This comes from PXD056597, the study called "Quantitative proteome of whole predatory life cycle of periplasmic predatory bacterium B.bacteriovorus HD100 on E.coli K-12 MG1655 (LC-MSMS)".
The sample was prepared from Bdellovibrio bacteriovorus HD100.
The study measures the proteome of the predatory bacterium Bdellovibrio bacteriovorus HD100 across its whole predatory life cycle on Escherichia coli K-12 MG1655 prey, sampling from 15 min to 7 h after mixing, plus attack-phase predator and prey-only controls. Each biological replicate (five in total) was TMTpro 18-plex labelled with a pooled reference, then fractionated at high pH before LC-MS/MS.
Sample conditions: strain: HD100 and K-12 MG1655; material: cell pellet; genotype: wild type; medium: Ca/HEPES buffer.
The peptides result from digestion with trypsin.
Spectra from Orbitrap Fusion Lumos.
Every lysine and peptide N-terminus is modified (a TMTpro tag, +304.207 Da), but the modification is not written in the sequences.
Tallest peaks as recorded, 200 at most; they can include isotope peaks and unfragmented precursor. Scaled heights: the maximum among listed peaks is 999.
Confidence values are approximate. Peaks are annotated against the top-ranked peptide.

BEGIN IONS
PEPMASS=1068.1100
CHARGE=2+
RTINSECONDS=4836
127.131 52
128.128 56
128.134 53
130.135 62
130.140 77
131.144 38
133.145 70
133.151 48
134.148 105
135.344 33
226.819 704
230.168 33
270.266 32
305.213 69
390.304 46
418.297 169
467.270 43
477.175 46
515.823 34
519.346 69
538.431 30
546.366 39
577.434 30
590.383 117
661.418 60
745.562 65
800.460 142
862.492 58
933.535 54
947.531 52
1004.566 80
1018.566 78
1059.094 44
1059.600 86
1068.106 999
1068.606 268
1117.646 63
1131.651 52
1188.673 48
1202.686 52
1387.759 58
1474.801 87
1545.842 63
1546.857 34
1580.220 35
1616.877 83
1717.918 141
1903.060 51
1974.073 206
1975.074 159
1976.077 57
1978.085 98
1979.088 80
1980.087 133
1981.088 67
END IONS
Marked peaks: y8 800.46 | y9 947.53 | y10 1018.57 | y11 1131.65 | y12 1202.69 | y14 1387.76 | y15 1474.80 | y16 1545.84 | y17 1616.88 | y18 1717.92 | b1 418.30 | b2 519.35 | b3 590.38 | b4 661.42 | b6 862.49 | b7 933.54 | b8 1004.57 | b9 1117.65 | a1 390.30 | precursor-H2O²⁺ 1059.09 | precursor-NH3²⁺ 1059.60 | precursor²⁺ 1068.11 | intact tag 305.21 | reporter 127.13 | reporter 128.13 | reporter 128.13 | reporter 130.14 | reporter 130.14 | reporter 131.14 | reporter 133.15 | reporter 133.15 | reporter 134.15 | precursor²⁺ isotope 1068.61 | y16 isotope 1546.86
Rank 1: LTAASNAAIAFPVTTVAGR, very strong, 99%
Chemical formula: C89[13C]7H160N24[15N]2O28 | Precursor mass error: -0.8 ppm | Matched intensity: 64% | Backbone bonds with an ion: 11 of 18 | Measured neutral mass: 2134.205 Da | Order not fixed by the main ion series: P12-R19